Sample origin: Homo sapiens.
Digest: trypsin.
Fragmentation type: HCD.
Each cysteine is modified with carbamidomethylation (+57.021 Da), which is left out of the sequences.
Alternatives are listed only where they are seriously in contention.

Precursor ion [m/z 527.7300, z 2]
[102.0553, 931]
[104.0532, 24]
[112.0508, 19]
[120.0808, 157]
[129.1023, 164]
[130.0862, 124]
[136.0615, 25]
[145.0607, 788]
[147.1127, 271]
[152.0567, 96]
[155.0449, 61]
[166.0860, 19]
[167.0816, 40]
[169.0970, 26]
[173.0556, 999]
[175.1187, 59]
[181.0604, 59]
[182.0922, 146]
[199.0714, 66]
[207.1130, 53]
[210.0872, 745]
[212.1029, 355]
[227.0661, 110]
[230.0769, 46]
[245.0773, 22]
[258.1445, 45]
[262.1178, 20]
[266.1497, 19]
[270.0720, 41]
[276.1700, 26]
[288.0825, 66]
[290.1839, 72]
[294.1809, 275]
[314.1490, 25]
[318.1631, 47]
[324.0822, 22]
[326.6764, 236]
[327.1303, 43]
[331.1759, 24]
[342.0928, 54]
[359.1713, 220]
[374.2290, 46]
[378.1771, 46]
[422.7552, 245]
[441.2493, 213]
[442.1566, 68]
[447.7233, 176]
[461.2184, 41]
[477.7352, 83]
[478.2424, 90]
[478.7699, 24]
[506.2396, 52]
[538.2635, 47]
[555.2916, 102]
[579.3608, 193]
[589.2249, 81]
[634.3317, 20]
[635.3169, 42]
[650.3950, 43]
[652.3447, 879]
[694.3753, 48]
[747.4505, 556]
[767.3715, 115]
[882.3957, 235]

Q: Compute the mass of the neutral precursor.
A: A neutral mass of 1053.445 Da follows from (m/z − 1.00728) × 2.

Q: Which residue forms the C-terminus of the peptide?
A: Lysine [K].

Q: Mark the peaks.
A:
- y1, 147.11
- y2, 294.18
- y3, 441.25
- y4, 555.29
- y5, 652.34
- y5(2+), 326.68
- y6, 767.37
- y7, 882.40
- b1, 173.06
- b2, 288.08
- y1-H2O, 129.10
- y1-NH3, 130.09
- y2-H2O, 276.17
- y4-NH3, 538.26
- y5-NH3, 635.32
- y5-NH3(2+), 318.16
- b2-H2O, 270.07
- a1, 145.06
- int. PN, 212.10
- int. NF, 262.12
- int. DPN, 327.13
- int. PNF, 359.17
- int. DDPN, 442.16
- int. PNFF, 506.24
- Imm-E, 102.06
- Imm-F, 120.08

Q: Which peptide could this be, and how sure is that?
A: (carb)-EDDPNFFK (confidence 0.99)